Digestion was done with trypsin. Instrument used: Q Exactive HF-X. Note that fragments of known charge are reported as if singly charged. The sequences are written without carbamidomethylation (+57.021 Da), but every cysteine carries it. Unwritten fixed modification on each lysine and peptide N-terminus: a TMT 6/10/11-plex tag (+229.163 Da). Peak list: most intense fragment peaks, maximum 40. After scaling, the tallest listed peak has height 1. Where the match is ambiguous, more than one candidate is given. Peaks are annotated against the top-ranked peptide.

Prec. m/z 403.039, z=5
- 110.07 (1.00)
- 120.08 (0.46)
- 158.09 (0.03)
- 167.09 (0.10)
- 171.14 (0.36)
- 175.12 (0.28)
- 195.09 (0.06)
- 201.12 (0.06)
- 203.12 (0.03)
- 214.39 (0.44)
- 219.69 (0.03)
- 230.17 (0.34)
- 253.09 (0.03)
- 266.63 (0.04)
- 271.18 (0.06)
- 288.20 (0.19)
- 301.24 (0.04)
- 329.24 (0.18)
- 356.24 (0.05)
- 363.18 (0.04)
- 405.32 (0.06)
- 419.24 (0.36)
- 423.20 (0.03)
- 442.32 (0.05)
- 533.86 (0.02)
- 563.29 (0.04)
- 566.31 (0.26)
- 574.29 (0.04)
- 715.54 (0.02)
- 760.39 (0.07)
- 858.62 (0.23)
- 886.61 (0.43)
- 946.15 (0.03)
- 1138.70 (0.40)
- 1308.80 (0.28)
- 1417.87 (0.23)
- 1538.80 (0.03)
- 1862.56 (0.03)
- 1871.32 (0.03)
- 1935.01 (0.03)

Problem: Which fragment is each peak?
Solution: [(175.12, "y1"), (288.20, "y2"), (419.24, "y3"), (566.31, "y4"), (760.39, "y6"), (563.29, "y9²⁺"), (329.24, "b1"), (442.32, "b2"), (886.61, "b4"), (1138.70, "b6"), (1308.80, "b8"), (158.09, "y1-NH3"), (271.18, "y2-NH3"), (301.24, "a1"), (858.62, "a4"), (167.09, "GH-CO internal"), (195.09, "GH internal"), (201.12, "IS internal"), (253.09, "HD internal"), (423.20, "HDLG internal"), (110.07, "imm(H)"), (120.08, "imm(F)"), (230.17, "cleaved tag")]

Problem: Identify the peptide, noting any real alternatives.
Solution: VISKHDLGHFMLR (prob. 0.99)

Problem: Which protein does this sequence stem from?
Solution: Flavin reductase (NADPH) (BLVRB, P30043), residues 175 to 187.

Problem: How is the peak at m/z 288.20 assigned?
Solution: The peak at m/z 288.20 is the ion y2, which here means the last 2 residues (LR), charge 1+.